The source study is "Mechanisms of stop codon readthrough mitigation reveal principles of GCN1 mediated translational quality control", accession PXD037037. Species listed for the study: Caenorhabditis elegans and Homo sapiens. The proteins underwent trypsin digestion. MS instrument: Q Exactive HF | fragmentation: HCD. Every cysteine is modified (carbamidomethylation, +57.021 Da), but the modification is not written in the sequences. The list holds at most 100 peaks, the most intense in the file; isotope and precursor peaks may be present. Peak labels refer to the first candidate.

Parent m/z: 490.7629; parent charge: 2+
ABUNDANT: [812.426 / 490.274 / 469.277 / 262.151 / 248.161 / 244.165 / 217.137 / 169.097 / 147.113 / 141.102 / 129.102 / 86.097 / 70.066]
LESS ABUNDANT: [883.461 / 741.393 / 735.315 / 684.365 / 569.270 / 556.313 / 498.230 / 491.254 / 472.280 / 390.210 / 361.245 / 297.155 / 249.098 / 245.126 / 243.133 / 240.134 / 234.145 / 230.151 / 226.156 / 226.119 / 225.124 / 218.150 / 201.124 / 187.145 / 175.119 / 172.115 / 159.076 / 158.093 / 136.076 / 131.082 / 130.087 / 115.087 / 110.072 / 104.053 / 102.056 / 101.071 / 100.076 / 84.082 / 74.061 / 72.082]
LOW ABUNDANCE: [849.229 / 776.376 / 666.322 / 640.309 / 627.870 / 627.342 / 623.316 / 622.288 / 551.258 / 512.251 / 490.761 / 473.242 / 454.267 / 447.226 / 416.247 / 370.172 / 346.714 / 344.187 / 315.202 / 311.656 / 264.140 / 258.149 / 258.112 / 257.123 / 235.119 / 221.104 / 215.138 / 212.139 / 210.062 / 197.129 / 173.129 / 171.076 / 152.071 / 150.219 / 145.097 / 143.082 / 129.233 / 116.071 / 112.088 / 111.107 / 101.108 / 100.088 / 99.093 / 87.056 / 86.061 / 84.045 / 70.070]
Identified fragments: [(147.113, "y(1) +K"), (244.165, "y(2) +P"), (315.202, "y(3) +A"), (469.277, "y(5) +PG"), (556.313, "y(6) +S"), (627.342, "y(7) +A"), (684.365, "y(8) +G"), (741.393, "y(9) +G"), (812.426, "y(10) +A"), (883.461, "y(11) +A"), (169.097, "b(2) +PA"), (240.134, "b(3) +A"), (297.155, "b(4) +G"), (512.251, "b(7) +GAS"), (666.322, "b(9) +PG"), (129.102, "y(1)-18"), (130.087, "y(1)-17"), (226.156, "y(2)-18"), (141.102, "a(2)"), (212.139, "a(3)"), (490.761, "prec^2"), (115.087, "internal AA-28"), (131.082, "internal AS-28"), (143.082, "internal AA"), (159.076, "internal AS"), (226.119, "internal PGA"), (257.123, "internal AAGG"), (70.066, "immonium P"), (84.082, "immonium K-17"), (101.108, "immonium K")]
Best hit: PAAGGASPGAPK - confident
PTMs: none
Chemical formula: C42H69N13O14
Monoisotopic mass: 979.5087 Da
Matched intensity: 52%